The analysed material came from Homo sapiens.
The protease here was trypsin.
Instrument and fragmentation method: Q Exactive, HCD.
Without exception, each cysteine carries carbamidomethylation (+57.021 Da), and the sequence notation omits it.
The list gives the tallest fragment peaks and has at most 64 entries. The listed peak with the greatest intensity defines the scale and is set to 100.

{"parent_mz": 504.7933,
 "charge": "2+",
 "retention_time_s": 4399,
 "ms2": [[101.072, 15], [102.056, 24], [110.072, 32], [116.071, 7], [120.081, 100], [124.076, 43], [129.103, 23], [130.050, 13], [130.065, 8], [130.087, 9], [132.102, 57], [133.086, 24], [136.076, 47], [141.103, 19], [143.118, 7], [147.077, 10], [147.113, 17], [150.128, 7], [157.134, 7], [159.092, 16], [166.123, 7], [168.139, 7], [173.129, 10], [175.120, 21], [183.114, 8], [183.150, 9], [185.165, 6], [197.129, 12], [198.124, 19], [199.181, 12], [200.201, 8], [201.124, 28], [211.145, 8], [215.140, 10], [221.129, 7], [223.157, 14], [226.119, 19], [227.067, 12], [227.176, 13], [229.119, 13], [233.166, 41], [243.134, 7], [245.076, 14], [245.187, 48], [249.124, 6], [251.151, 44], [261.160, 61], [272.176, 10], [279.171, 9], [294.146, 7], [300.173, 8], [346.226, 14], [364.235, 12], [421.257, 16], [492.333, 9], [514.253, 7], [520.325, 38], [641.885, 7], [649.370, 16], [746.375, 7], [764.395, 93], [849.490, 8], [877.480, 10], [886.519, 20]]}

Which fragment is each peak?
132.102 (y(1)), 245.187 (y(2)), 251.151 (b(2)), 364.235 (b(3)), 421.257 (b(4)), 520.325 (b(5)), 649.370 (b(6)), 764.395 (b(7)), 877.480 (b(8)), 227.176 (y(2)-H2O), 346.226 (b(3)-H2O), 223.157 (a(2)), 492.333 (a(5)), 849.490 (a(8)), 102.056 (imm E), 110.072 (imm H)

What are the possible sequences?
* HLLGVEDLL [0.99]

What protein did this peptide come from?
Spectrin beta chain, non-erythrocytic 1 (SPTBN1, Q01082), residues 559 to 567.

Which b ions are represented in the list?
b2, b3, b4, b5, b6, b7 and b8.

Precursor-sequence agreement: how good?
Calculation gives m/z 504.7898, hence an error of +6.8 ppm.